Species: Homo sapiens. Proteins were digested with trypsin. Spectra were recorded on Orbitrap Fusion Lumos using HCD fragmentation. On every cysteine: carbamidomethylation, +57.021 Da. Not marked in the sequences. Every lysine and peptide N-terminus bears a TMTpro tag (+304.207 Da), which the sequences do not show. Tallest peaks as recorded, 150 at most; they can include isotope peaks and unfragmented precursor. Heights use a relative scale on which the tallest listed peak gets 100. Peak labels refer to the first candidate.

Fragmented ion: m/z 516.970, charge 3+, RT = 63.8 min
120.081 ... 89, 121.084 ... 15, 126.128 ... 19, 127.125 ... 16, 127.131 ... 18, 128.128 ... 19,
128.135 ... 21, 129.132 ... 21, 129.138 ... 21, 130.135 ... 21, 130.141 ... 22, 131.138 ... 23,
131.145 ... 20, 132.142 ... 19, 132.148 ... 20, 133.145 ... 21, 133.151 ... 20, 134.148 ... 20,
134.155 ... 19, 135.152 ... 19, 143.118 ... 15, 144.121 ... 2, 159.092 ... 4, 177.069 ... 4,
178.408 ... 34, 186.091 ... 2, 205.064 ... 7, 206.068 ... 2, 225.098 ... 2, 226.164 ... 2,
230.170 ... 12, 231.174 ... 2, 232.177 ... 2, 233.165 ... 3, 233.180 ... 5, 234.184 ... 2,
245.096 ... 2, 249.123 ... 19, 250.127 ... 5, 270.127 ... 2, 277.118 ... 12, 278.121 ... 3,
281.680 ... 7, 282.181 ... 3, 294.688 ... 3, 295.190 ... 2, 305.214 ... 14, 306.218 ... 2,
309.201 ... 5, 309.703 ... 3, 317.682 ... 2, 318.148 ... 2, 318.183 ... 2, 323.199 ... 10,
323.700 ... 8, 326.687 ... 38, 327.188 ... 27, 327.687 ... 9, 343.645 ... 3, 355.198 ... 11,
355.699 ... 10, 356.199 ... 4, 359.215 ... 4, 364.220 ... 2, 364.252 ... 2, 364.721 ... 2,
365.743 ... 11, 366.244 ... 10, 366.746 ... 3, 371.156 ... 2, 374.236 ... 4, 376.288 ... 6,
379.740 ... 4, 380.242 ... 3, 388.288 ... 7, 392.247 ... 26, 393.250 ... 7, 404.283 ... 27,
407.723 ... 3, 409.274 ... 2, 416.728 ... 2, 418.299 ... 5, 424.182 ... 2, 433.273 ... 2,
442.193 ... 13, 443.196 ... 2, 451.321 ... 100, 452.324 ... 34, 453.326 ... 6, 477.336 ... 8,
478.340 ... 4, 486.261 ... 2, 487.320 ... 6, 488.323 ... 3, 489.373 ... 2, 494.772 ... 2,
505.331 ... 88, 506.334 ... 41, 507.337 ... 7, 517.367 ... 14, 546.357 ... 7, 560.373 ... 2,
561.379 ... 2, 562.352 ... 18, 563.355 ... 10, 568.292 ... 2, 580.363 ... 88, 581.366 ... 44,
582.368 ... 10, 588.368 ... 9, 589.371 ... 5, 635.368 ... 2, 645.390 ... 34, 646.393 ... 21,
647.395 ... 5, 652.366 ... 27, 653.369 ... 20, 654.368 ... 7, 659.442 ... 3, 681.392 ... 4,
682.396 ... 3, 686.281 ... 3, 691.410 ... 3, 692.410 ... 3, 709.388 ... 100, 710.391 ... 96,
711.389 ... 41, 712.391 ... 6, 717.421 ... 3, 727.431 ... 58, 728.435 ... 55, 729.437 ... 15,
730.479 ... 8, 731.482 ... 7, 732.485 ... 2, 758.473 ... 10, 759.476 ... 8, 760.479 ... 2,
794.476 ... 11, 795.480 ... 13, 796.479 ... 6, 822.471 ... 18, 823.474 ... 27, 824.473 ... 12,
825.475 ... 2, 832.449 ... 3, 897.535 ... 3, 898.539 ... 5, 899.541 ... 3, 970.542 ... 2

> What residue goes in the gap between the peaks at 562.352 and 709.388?
That is a gap of 147.036, so it matches methionine (M) with oxidation (residue mass 147.035).

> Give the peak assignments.
451.321 = y1 +K; 226.164 = y1^2; 580.363 = y2 +E; 727.431 = y3 +F; 364.220 = y3^2; 392.247 = b1 +S; 505.331 = b2 +L; 562.352 = b3 +G; 709.388 = b4 +M(ox); 822.471 = b5 +I; 281.680 = y2-H2O^2; 487.320 = b2-H2O; 645.390 = b4-CH4SO; 758.473 = b5-CH4SO; 364.252 = a1; 477.336 = a2; 681.392 = a4; 794.476 = a5; 177.069 = int(GM(ox)-CO); 205.064 = int(GM(ox)); 249.123 = int(FE-CO); 277.118 = int(FE); 318.148 = int(LGM(ox)); 120.081 = immonium F; 305.214 = tag ion; 126.128 = reporter ion; 127.125 = reporter ion; 127.131 = reporter ion; 128.128 = reporter ion; 128.135 = reporter ion; 129.132 = reporter ion; 129.138 = reporter ion; 130.135 = reporter ion; 130.141 = reporter ion; 131.138 = reporter ion; 131.145 = reporter ion; 132.142 = reporter ion; 132.148 = reporter ion; 133.145 = reporter ion; 133.151 = reporter ion; 134.148 = reporter ion; 134.155 = reporter ion; 135.152 = reporter ion; 121.084 = immonium F M+1; 206.068 = int(GM(ox)) M+1; 250.127 = int(FE-CO) M+1; 278.121 = int(FE) M+1; 282.181 = y2-H2O^2 M+1; 306.218 = tag ion M+1; 393.250 = b1 M+1; 452.324 = y1 M+1; 453.326 = y1 M+2; 478.340 = a2 M+1; 488.323 = b2-H2O M+1; 506.334 = b2 M+1; 507.337 = b2 M+2; 563.355 = b3 M+1; 581.366 = y2 M+1; 582.368 = y2 M+2; 646.393 = b4-CH4SO M+1; 647.395 = b4-CH4SO M+2; 682.396 = a4 M+1; 728.435 = y3 M+1; 729.437 = y3 M+2; 759.476 = b5-CH4SO M+1; 760.479 = b5-CH4SO M+2

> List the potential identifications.
SLGM(ox)IFEK
Conf.: 0.99

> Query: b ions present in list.
b1, b2, b3, b4 and b5.

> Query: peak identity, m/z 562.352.
You are looking at b3 at m/z 562.352, which corresponds to the first 3 residues (SLG), charge 1+.

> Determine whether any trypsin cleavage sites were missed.
The peptide contains none.

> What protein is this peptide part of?
Ornithine transcarbamylase, mitochondrial (OTC, P00480), residues 81 to 88.